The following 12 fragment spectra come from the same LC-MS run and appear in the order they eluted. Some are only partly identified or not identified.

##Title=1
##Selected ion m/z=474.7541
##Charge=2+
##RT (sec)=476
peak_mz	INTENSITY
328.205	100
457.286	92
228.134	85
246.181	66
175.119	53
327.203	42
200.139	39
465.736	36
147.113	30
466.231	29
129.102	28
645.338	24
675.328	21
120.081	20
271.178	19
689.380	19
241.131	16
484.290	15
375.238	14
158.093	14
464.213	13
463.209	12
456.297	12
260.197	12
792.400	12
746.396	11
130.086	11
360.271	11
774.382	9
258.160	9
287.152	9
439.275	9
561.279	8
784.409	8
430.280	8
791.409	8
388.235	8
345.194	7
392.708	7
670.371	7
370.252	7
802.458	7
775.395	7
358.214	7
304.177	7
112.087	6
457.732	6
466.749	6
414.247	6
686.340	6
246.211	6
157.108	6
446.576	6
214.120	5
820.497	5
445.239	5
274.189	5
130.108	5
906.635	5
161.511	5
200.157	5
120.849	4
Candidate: FRQENVR (confidence 95%)
Fragment matches: {"imm R-NH3": 112.09, "imm F": 120.08, "y1-H2O": 157.11, "y1-NH3": 158.09, "y1": 175.12, "y2": 274.19, "b2-NH3": 287.15, "b2": 304.18, "y3": 388.24, "y6-NH3++": 392.71, "b4": 561.28, "y5": 645.34, "b5": 675.33, "a6": 746.40, "b6": 774.38, "y6-NH3": 784.41}

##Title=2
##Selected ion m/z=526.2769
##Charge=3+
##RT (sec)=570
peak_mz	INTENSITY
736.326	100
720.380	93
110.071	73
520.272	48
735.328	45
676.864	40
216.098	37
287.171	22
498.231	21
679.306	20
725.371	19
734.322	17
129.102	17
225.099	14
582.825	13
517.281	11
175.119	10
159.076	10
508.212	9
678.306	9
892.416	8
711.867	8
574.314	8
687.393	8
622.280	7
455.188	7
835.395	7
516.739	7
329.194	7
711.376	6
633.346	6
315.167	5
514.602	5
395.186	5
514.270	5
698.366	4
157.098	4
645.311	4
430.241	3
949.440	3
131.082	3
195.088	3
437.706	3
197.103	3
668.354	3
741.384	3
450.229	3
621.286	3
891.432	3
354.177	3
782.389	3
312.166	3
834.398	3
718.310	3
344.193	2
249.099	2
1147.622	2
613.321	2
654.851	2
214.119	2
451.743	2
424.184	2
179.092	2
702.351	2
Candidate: HSSTPGIRQHGMLR (confidence 99%)
Fragment matches: {"imm H": 110.07, "y1": 175.12, "HG internal": 195.09, "a2": 197.10, "b2": 225.10, "precursor-H2O+++": 520.27, "y10-NH3++": 574.31, "y10++": 582.83, "y5": 613.32, "y11++": 633.35, "b12++": 645.31, "y12-NH3++": 668.35, "y12++": 676.86, "y13-H2O++": 711.38, "y13-NH3++": 711.87, "y13++": 720.38, "y6": 741.38, "y10-NH3": 1147.62}

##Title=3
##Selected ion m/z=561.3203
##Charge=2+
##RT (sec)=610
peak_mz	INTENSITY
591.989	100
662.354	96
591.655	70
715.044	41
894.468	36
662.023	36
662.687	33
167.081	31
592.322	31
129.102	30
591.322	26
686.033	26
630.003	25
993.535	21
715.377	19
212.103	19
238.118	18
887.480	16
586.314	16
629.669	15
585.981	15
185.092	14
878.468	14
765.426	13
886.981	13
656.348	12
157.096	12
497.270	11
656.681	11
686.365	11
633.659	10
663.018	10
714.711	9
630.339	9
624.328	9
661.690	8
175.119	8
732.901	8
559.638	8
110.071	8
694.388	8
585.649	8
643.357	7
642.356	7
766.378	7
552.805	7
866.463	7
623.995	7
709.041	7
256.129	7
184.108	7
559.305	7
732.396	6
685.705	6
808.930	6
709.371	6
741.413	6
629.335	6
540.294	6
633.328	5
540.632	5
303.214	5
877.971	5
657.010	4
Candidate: KVEAYLDRK (confidence 90%)
Fragment matches: {"y1-H2O": 129.10, "y2": 303.21, "y8++": 497.27, "precursor-NH3++": 552.81, "y5": 694.39, "y6": 765.43, "y7": 894.47, "y8": 993.54}

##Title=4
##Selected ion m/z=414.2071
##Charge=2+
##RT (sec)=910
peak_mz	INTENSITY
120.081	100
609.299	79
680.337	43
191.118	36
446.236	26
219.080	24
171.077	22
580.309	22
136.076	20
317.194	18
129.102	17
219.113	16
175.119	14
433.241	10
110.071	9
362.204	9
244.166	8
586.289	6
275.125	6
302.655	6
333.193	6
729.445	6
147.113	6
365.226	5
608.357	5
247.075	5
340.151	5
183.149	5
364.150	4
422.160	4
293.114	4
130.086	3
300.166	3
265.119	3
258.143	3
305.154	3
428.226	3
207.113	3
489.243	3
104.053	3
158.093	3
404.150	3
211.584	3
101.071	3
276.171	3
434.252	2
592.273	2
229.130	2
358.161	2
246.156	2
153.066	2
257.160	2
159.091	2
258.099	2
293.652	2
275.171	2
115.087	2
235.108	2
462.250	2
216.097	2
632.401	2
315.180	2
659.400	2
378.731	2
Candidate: FAYEAAR (confidence 99%)
Fragment matches: {"imm F": 120.08, "imm Y": 136.08, "y1-NH3": 158.09, "y1": 175.12, "a2": 191.12, "AY-CO internal": 207.11, "b2": 219.11, "y2-NH3": 229.13, "AY internal": 235.11, "y2": 246.16, "YE-CO internal": 265.12, "YE internal": 293.11, "y3-NH3": 300.17, "y5++": 305.15, "y3": 317.19, "AYE internal": 364.15, "y4-H2O": 428.23, "y4": 446.24, "y5-NH3": 592.27, "y5": 609.30, "y6": 680.34}

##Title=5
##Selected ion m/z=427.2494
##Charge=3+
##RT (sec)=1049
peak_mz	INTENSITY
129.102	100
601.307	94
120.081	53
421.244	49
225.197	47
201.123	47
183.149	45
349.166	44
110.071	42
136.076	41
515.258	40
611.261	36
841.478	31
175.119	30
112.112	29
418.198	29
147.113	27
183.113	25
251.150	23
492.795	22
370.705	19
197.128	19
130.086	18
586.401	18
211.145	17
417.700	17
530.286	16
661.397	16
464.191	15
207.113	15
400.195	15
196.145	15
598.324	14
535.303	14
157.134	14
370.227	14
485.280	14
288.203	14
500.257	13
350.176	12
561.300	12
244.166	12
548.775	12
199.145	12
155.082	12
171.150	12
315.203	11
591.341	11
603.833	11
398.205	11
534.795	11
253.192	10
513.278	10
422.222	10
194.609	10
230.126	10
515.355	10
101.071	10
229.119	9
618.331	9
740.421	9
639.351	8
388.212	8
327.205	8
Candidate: EVPLPDGKTVPK (confidence 90%)
Fragment matches: {"y1-H2O": 129.10, "y1-NH3": 130.09, "y1": 147.11, "a2": 201.12, "b2": 229.12, "y2": 244.17, "y6++": 315.20, "y8++": 421.24, "y8": 841.48}

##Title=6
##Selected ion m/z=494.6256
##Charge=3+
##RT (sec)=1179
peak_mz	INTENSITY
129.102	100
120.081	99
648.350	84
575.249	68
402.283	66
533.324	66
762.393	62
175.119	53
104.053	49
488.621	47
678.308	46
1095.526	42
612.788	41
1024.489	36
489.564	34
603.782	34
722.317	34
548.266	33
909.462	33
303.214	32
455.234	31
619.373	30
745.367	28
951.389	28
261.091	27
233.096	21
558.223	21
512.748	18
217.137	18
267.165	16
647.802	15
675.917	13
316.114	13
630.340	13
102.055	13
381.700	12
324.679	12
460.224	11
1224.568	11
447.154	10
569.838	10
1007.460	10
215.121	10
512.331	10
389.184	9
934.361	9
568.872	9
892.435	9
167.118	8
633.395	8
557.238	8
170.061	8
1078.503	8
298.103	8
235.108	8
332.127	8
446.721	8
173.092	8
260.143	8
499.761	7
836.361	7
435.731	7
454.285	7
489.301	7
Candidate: MLVEQLKSKIHR (confidence 80%)
Fragment matches: {"imm E": 102.06, "imm M": 104.05, "y1": 175.12, "a2": 217.14, "b4-H2O": 455.23, "precursor-H2O+++": 488.62, "y9++": 569.84, "y10++": 619.37, "y11++": 675.92}
Further peaks fit a co-eluting peptide: KMEADFNDMVKR (3+, m/z 495.24): b2 260.14, y2 303.21, b3 389.18, y3 402.28, b4 460.22, y4 533.32, b5 575.25, y5 648.35, b6 722.32, y6 762.39, b7 836.36, y7 909.46, b8 951.39, y8 1024.49, y9 1095.53, y10 1224.57

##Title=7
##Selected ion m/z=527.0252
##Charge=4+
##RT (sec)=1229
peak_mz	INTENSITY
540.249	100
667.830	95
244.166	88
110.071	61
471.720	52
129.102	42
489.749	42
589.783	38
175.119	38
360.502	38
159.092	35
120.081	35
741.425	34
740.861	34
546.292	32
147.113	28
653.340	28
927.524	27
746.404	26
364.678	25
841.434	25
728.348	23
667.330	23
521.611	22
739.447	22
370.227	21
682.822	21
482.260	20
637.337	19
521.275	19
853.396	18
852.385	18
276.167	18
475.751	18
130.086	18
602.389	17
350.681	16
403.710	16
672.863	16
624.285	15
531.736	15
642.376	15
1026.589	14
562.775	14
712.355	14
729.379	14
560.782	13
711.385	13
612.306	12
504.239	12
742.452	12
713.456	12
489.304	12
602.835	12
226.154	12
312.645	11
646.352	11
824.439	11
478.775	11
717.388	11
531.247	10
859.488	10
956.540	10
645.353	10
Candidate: FGLRPAVWVHGQACRHDR (confidence 90%)
Fragment matches: {"imm H": 110.07, "imm F": 120.08, "imm W": 159.09, "y1": 175.12, "y9+++": 360.50, "y8++": 471.72, "y9-H2O++": 531.25, "y9-NH3++": 531.74, "y9++": 540.25, "y10++": 589.78, "b6": 642.38, "y17+++": 653.34, "y11++": 682.82, "b8": 927.52, "b9": 1026.59}
Further peaks fit a co-eluting peptide: NREHSPLTDELIR (3+, m/z 527.28): b5 624.29, y5 645.35, y6 746.40, y7 859.49, y8 956.54

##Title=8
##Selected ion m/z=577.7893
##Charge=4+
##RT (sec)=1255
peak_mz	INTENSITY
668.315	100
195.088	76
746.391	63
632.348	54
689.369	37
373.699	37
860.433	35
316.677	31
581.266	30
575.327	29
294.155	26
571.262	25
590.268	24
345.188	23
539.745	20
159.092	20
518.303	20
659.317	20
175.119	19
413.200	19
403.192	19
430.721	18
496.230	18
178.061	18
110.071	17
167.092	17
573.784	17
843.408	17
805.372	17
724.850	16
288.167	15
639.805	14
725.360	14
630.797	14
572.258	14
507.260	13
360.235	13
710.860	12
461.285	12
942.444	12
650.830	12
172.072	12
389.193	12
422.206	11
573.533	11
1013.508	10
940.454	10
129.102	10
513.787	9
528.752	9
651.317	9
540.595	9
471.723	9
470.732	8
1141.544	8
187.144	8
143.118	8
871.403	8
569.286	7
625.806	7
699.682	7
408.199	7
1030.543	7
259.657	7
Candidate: GHVNYPHWSTVGLNGGGGGTGKR (confidence 99%)
Fragment matches: {"imm H": 110.07, "imm W": 159.09, "a2": 167.09, "NG internal": 172.07, "y1": 175.12, "b2": 195.09, "y5++": 259.66, "y6++": 288.17, "b3": 294.16, "y7++": 316.68, "y8++": 345.19, "y3": 360.24, "y9++": 373.70, "b7++": 403.19, "b4": 408.20, "y10-NH3++": 422.21, "y10++": 430.72, "y4": 461.29, "b8++": 496.23, "y12-NH3++": 507.26, "y5": 518.30, "b9++": 539.75, "b15+++": 540.60, "b5": 571.26, "precursor-NH3++++": 573.53, "precursor-NH3++++ M+1": 573.78, "y6": 575.33, "b10-H2O++": 581.27, "b10++": 590.27, "b11-H2O++": 630.80, "y7": 632.35, "b11++": 639.81, "y15-NH3++": 650.83, "b6": 668.32, "y8": 689.37, "y9": 746.39, "b7": 805.37, "y10-NH3": 843.41, "y10": 860.43, "y12-NH3": 1013.51, "y12": 1030.54}

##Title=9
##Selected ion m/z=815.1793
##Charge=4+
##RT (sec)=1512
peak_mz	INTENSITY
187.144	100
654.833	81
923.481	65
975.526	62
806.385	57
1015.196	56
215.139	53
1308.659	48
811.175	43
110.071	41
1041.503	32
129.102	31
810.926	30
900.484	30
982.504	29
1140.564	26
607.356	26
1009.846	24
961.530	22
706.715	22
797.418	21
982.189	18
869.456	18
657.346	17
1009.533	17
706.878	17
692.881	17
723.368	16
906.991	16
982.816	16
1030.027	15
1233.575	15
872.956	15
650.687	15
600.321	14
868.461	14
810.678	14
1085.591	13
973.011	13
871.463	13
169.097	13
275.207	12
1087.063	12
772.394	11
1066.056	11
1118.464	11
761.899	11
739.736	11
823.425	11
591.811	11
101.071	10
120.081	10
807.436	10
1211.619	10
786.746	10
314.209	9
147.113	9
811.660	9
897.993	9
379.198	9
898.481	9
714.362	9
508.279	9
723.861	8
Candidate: TLVESRVDGKNNVTVTVHPAVGDFDGFQKK (confidence 99%)
Fragment matches: {"imm Q": 101.07, "imm H": 110.07, "imm F": 120.08, "y1-H2O": 129.10, "y1": 147.11, "PA internal": 169.10, "a2": 187.14, "b2": 215.14, "y2": 275.21, "b3": 314.21, "b11-NH3++": 591.81, "b11++": 600.32, "y5": 607.36, "b18+++": 650.69, "y12++": 654.83, "b12++": 657.35, "b20+++": 706.72, "b13++": 706.88, "y13-H2O++": 714.36, "y13++": 723.37, "b21+++": 739.74, "y22+++": 786.75, "precursor-H2O++++": 810.68, "precursor-NH3++++": 810.93, "precursor-NH3++++ M+1": 811.18, "y15++": 823.43, "y7": 869.46, "y16++": 872.96, "b17-H2O++": 897.99, "b17-NH3++": 898.48, "b8": 900.48, "b17++": 906.99, "y17++": 923.48, "y18++": 973.01, "b18++": 975.53, "y28+++": 1015.20, "y19++": 1030.03, "y9": 1041.50, "b10": 1085.59, "y20++": 1087.06, "y10": 1140.56, "y11": 1211.62, "y12": 1308.66}

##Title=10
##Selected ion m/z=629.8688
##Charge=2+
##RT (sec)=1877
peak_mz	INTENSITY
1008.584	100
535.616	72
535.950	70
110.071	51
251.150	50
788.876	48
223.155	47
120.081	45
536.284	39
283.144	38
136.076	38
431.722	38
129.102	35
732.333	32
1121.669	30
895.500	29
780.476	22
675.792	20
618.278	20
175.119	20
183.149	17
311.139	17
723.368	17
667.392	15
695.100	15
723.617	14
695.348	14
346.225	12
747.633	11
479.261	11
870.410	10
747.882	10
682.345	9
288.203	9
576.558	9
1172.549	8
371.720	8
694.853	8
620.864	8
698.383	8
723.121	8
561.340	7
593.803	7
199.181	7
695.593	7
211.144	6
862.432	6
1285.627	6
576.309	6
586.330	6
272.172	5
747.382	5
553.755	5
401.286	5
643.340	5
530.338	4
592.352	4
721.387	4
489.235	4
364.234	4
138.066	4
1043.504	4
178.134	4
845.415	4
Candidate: HLLDIHELLR (confidence 99%)
Fragment matches: {"imm H": 110.07, "y1": 175.12, "a2": 223.16, "b2": 251.15, "y2": 288.20, "b3-H2O": 346.23, "b3": 364.23, "y3": 401.29, "b4": 479.26, "y9++": 561.34, "b5": 592.35, "precursor-H2O++": 620.86, "y5": 667.39, "y6": 780.48, "y7": 895.50, "y8": 1008.58, "y9": 1121.67}

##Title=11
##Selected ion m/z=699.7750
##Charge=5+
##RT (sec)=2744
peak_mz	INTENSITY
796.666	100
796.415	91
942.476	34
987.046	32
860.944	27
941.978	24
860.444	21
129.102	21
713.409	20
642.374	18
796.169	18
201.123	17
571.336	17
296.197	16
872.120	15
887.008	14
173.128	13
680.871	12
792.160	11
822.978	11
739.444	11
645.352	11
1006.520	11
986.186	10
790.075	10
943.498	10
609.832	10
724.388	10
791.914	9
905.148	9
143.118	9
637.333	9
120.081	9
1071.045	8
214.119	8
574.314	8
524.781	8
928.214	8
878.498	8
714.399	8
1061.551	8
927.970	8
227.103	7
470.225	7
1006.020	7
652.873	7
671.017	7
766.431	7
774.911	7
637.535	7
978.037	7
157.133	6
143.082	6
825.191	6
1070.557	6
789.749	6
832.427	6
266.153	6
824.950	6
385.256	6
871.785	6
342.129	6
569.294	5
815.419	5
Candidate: LSIPEDKVFVNIEKYGNTSAAAVAIAFDEARR (confidence 90%)
Fragment matches: {"imm F": 120.08, "a2": 173.13, "b2": 201.12, "AAA internal": 214.12, "y4++": 266.15, "b3-H2O": 296.20, "PED internal": 342.13, "PEDK internal": 470.23, "y9++": 524.78, "PEDKV internal": 569.29, "y10++": 574.31, "y11++": 609.83, "y12++": 645.35, "y19+++": 671.02, "y13++": 680.87, "y14++": 724.39, "y15++": 774.91, "y22+++": 789.75, "y17++": 860.44, "y17++ M+1": 860.94, "y24+++": 871.79, "y24+++ M+1": 872.12, "y18++": 941.98, "y18++ M+1": 942.48, "y19++": 1006.02, "y19++ M+1": 1006.52}

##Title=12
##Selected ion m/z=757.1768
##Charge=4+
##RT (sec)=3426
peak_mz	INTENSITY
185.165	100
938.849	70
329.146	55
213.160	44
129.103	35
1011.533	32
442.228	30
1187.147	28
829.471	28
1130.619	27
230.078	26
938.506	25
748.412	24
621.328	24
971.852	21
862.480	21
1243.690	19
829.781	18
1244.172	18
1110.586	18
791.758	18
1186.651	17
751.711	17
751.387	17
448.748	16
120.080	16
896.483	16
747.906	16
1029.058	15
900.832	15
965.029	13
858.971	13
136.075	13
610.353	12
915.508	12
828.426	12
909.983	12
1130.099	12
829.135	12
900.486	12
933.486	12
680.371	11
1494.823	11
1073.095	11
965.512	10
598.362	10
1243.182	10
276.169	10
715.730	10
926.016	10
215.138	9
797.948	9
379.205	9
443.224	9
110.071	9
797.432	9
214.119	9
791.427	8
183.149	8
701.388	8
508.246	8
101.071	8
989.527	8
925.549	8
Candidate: IVNDVLIDFFKQVGLTLVDFKIEFGR (confidence 99%)
Fragment matches: {"imm Q": 101.07, "imm F": 120.08, "a2": 185.17, "b2": 213.16, "y3": 379.21, "b4": 442.23, "y7++": 448.75, "y4": 508.25, "y5": 621.33, "y13++": 747.91, "y13++ M+1": 748.41, "y20+++": 791.43, "y20+++ M+1": 791.76, "y14++": 797.43, "y21+++": 829.14, "y21+++ M+1": 829.47, "y7": 896.48, "y23+++": 900.49, "y24+++": 938.51, "y24+++ M+1": 938.85, "y8": 1011.53, "y9": 1110.59, "y19++": 1130.10, "b20-NH3++": 1130.62, "y20++": 1186.65, "y20++ M+1": 1187.15, "y21++": 1243.18, "y21++ M+1": 1243.69, "y13": 1494.82}

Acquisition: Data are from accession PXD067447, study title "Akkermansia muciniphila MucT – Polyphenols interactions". The biological material was derived from Akkermansia muciniphila ATCC BAA-835. Recorded for this sample: strain: MucT (ATCC BAA-835); material: cells; medium: basal medium; treatment: vehicle control; time: 12 h. Protease for the digest: trypsin. MS instrument: Orbitrap Exploris 480 | fragmentation: HCD.